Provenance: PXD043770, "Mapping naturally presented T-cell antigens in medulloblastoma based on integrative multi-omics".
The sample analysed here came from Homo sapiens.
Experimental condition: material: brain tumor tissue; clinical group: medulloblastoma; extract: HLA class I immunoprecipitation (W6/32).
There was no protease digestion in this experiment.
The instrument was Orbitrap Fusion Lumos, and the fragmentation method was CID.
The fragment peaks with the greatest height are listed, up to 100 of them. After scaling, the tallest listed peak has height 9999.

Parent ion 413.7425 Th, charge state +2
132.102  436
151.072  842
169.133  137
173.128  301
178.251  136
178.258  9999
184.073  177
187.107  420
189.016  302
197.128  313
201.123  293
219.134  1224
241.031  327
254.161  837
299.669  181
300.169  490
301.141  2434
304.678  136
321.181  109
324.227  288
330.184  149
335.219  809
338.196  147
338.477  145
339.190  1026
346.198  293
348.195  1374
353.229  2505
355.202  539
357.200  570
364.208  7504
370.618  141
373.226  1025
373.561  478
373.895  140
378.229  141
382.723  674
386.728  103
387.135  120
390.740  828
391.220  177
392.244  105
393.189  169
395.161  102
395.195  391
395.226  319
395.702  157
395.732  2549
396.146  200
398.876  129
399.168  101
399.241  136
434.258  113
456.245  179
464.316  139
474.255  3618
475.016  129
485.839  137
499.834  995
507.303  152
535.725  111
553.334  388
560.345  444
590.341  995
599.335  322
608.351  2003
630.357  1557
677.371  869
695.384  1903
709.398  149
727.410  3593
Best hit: VPRPGTSL 99%
Modified residues: none
Formula: C36H63N11O11
Monoisotopic mass: 825.4709 Da
Mass error: -0.5 ppm
Bonds covered: 6 of 7
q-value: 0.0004
Taxon: Homo sapiens
Neutral mass: 825.470 Da
Stretches of unproven order: P4-G5
Fragment assignments: 132.102 y1; 169.133 a2; 197.128 b2; 201.123 y2-18; 219.134 y2; 254.161 int PR; 304.678 b6(2+); 335.219 b3-18; 339.190 b7-18(2+); 348.195 b7(2+); 353.229 b3; 355.202 y7-18(2+); 364.208 y7(2+); 456.245 y5-18; 474.255 y5; 507.303 b5; 590.341 b6-18; 608.351 b6; 630.357 y6; 677.371 b7-18; 695.384 b7; 709.398 y7-18; 727.410 y7